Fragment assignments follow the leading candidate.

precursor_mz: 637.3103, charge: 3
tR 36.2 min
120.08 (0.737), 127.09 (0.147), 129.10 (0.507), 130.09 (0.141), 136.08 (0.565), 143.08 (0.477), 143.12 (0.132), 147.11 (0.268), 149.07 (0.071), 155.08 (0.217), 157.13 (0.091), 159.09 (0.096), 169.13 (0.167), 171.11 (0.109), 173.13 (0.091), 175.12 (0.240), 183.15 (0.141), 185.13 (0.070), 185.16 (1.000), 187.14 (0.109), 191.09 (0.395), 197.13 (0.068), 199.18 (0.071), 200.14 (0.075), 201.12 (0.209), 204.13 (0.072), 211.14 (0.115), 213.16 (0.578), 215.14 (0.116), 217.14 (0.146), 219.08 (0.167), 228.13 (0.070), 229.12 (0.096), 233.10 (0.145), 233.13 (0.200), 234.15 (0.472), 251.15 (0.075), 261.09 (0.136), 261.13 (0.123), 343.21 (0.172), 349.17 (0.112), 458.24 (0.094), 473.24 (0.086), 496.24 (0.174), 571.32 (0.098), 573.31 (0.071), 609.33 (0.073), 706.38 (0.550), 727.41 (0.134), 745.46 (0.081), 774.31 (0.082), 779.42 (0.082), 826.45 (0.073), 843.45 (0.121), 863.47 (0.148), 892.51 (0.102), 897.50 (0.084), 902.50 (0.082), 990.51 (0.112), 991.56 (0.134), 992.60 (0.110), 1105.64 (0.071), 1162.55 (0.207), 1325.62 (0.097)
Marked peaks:
120.08,imm(F)
127.09,internal GP-28
129.10,y1-18
130.09,y1-17
136.08,imm(Y)
147.11,y1
155.08,internal GP
183.15,internal PI-28
185.16,a2
191.09,internal MS-28
211.14,internal PI
213.16,b2
219.08,internal MS
233.13,internal PY-28
234.15,y2
261.13,internal PY
349.17,y3
473.24,internal PIFN(+0.98)
496.24,y4
609.33,y5
706.38,y6
990.51,y8
1162.55,y10
1325.62,y11
Top hit: VLMSGPYGDFHPIFN(+0.98)SK [0.99]
Intensity explained: 61% | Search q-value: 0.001 | Residues the ladder does not order: V1-L2, M3-P6, G8-D9, F10-H11

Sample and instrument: Proteolysis was carried out with trypsin. The instrument was Q Exactive HF, and the fragmentation method was HCD.